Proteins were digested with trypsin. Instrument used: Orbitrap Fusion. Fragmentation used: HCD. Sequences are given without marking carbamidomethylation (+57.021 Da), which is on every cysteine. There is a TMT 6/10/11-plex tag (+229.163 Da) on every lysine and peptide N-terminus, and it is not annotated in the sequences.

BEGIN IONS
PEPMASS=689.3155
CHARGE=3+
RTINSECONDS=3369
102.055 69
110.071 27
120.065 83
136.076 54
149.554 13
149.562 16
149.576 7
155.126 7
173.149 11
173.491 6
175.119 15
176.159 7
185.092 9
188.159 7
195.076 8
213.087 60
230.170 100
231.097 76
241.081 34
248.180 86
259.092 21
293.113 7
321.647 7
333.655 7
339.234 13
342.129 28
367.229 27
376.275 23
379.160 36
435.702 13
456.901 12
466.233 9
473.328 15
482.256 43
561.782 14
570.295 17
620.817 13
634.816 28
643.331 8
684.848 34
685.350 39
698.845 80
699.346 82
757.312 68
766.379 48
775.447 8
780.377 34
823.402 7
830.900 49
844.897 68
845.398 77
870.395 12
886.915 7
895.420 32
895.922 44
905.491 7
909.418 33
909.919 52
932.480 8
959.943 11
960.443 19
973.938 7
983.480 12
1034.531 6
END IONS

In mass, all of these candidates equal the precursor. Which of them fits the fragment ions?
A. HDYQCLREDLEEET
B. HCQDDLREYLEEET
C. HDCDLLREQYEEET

The answer is C, HDCDLLREQYEEET. In terms of matched b and y ions, the counts are 7 for A, 6 for B and 16 for C.

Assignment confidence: 99%
Marked peaks: {"230.170": "whole tag", "120.065": "y1", "699.346": "b9++ M+1", "698.845": "b9++", "845.398": "b11++ M+1", "231.097": "y2-H2O", "102.055": "y1-H2O", "844.897": "b11++", "757.312": "b4", "136.076": "Y immonium", "909.919": "b12++ M+1", "482.256": "b2", "379.160": "b4++", "241.081": "EE-H2O internal", "780.377": "b10++", "909.418": "b12++", "634.816": "b8++", "367.229": "b1", "110.071": "H immonium", "259.092": "EE internal", "570.295": "b7++", "561.782": "b7-NH3++", "435.702": "b5++", "339.234": "a1", "870.395": "b5", "983.480": "b6", "321.647": "b3++", "973.938": "b13++", "293.113": "YE internal"}